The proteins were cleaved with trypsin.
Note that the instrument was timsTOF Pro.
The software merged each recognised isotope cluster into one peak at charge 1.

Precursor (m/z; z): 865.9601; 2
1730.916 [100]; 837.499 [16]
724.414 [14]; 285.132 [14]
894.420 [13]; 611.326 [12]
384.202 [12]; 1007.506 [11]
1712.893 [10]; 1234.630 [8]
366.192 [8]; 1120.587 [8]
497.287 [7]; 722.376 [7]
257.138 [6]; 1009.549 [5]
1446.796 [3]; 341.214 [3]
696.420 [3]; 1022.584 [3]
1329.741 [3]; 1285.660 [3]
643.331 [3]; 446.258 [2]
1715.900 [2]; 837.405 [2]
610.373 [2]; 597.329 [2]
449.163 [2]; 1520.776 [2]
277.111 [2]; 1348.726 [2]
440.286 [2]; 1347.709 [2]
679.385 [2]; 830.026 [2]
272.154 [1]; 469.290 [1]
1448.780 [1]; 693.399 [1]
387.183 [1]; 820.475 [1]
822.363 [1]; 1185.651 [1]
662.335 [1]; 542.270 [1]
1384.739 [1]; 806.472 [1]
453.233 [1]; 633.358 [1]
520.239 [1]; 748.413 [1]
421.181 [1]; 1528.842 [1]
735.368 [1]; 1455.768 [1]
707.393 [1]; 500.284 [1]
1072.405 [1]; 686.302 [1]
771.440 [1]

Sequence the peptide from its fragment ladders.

For precursor m/z 865.9601 and charge 2+: neutral mass 1729.906 Da.

y series read C-terminus first; origin at water plus a proton (19.018):
y 446.258: +427.240 = residues not identified by this step
y 722.376: +276.118 = a gap that may be E + F (this step gives no order)
y 837.405: +115.029 = D
y 894.420: +57.015 = G
y 1007.506: +113.086 = L/I
y 1120.587: +113.081 = L/I
y 1234.630: +114.043 = N
y 1347.709: +113.079 = L/I
y 1446.796: +99.087 = V
The gap from the last y ion to the whole peptide (MH+) is 284.12, which corresponds to a gap that may be F + H (this step gives no order)

b ions: N-terminus first, starting mass one proton (1.007):
b2 285.132: +284.125 = a gap that may be F + H (this step gives no order)
b3 384.202: +99.070 = V
b4 497.287: +113.085 = L/I
b5 611.326: +114.039 = N
b6 724.414: +113.088 = L/I
b7 837.499: +113.085 = L/I
b9 1009.549: +172.050 = a gap that may be D + G (this step gives no order)
b11 1285.660: +276.111 = a gap that may be E + F (this step gives no order)
b12 1384.739: +99.079 = V
b13 1455.768: +71.029 = A
(MH+ - H2O) less the final b ion: 257.13 = a gap that may be A + W, or E + K, or R + T (this step gives no order)

Reading, N- to C-terminus: <gap 284.125>VLNLLGD<gap 276.111>VA<gap 257.13> (unresolved stretches are given as masses). Mass does not tell L from I, so L stands for either.

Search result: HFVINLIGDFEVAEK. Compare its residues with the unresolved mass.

284.125 = HF (calculated 284.127)
276.111 = FE (calculated 276.111)
257.13 = EK (calculated 257.138)
Calculated mass 1729.904 Da; observed 1729.906 Da.

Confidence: confident
Peak identities:
y4: 446.26
y6: 722.38
y7: 837.41
y8: 894.42
y9: 1007.51
y10: 1120.59
y11: 1234.63
y12: 1347.71
y13: 1446.80
b2: 285.13
b3: 384.20
b4: 497.29
b5: 611.33
b6: 724.41
b7: 837.50
b9: 1009.55
b11: 1285.66
b11²⁺: 643.33
b12: 1384.74
b13: 1455.77
b3-H2O: 366.19
b6-NH3: 707.39
b7-NH3: 820.48
a2: 257.14
a4: 469.29
a6: 696.42
precursor: 1730.92
internal VINL: 440.29
internal GDFE: 449.16